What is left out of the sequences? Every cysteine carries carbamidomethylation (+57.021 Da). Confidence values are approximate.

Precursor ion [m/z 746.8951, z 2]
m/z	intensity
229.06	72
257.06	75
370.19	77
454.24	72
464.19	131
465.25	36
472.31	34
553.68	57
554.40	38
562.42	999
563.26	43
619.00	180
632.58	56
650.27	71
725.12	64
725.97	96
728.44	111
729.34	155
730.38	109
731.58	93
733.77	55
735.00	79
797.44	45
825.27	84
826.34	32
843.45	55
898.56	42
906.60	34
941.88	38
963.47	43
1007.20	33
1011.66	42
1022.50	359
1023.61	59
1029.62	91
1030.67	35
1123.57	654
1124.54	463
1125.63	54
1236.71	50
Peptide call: (ac)-TLLPQTFWPYGK, probability 0.70
Precursor neutral mass: 1491.776 Da
Annotated peaks:
ion	m/z
a(2)+	229.06
b(2)+	257.06
b(3)+	370.19
y(4)+	464.19
y(4)+ 13C	465.25
y(9)++	562.42
y(10)++	619.00
y(5)+	650.27
y(6)+	797.44
b(7)-H2O+	825.27
b(7)+	843.45
b(8)+	1029.62
b(8)+ 13C	1030.67
y(9)+	1123.57
y(9)+ 13C	1124.54
y(10)+	1236.71

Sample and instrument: Organism of origin: Arabidopsis thaliana. Protease: trypsin. Mass spectrometer: LTQ Orbitrap Velos. MS2 resolution: low (0.5 m/z tolerance).